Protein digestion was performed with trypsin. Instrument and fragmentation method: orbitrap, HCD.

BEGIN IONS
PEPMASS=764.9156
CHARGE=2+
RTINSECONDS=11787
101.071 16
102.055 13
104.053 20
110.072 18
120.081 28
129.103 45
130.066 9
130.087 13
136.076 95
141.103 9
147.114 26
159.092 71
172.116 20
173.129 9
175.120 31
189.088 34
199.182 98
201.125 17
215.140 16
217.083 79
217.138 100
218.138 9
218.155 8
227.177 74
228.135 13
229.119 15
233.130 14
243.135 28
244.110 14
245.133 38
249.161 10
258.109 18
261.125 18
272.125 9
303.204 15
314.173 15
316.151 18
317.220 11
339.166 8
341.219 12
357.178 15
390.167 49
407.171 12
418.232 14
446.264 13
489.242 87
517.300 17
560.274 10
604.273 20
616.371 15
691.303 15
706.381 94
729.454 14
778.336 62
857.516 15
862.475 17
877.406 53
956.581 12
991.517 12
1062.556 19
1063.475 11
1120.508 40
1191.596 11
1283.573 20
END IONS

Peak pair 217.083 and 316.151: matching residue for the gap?
They sit 99.068 apart, and that matches valine (V) (residue mass 99.068).

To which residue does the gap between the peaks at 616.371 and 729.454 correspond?
The spacing comes out at 113.083. That corresponds to leucine or isoleucine (L/I), residue mass 113.084.

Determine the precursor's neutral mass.
Neutral mass: 1527.817 Da; formula: (m/z − 1.00728) × 2.

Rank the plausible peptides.
SEVEQVQLVVDGVK
Assignment confidence: 99%

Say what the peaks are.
[(217.083, "b(2)"), (129.103, "y(1)-H2O"), (189.088, "a(2)"), (147.114, "y(1)"), (316.151, "b(3)"), (517.300, "y(5)"), (101.071, "imm Q"), (303.204, "y(3)"), (857.516, "y(8)"), (616.371, "y(6)"), (418.232, "y(4)"), (729.454, "y(7)"), (102.055, "imm E"), (130.087, "y(1)-NH3"), (956.581, "y(9)")]

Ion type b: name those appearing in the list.
b2 and b3.

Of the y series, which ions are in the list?
y1, y3, y4, y5, y6, y7, y8 and y9.